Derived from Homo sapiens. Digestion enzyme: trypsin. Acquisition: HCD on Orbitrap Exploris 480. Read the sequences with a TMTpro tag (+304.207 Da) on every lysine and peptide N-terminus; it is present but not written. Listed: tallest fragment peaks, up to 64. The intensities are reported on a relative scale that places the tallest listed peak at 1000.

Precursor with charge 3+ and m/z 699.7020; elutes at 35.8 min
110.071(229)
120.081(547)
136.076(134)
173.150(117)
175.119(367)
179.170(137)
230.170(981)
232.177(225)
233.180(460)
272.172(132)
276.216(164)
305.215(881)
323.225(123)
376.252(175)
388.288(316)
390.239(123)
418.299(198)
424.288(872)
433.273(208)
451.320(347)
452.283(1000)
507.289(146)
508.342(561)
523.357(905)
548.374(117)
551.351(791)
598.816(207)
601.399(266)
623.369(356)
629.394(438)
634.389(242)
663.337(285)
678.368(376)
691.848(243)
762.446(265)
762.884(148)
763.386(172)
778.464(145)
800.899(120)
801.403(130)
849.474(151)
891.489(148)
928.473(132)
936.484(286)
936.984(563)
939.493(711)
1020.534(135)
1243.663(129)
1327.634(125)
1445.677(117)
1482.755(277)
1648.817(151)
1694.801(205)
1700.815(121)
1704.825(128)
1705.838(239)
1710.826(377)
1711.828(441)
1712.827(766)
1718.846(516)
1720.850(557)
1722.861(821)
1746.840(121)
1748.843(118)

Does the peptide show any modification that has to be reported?
Yes. To be listed: oxidation on M3.

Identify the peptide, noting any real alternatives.
FVM(ox)QEEFSRDGK
How sure: 99%

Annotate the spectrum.
imm. F at 120.081; intact tag at 305.215; y4++ at 390.239; a1 at 424.288; y1 at 451.320; b1 at 452.283; y6++ at 507.289; y2 at 508.342; a2 at 523.357; b2 at 551.351; y3 at 623.369; b3-CH4SO at 634.389; parent-CH4SO+++ at 678.368; y9-NH3++ at 691.848; y4-NH3 at 762.446; y5-NH3 at 849.474; b5-CH4SO at 891.489; b6-CH4SO at 1020.534; y10-CH4SO at 1482.755